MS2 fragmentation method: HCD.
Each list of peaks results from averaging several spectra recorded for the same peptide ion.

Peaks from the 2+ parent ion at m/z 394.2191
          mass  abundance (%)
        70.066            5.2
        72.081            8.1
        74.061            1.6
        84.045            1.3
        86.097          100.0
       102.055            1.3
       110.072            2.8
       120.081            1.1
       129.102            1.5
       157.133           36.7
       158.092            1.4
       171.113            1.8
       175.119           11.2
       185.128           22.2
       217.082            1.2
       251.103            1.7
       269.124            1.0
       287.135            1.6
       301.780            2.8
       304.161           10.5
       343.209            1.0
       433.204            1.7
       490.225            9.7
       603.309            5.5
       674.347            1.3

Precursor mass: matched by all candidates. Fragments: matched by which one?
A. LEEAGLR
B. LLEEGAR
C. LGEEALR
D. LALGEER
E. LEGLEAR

Option D.

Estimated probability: 0.95
Peak identities: 175.119: y1+ | 304.161: y2+ | 433.204: y3+ | 490.225: y4+ | 603.309: y5+ | 674.347: y6+ | 185.128: b2+ | 158.092: y1-NH3+ | 287.135: y2-NH3+ | 157.133: a2+ | 171.113: internal LG | 84.045: imm E-H2O | 86.097: imm L/I | 102.055: imm E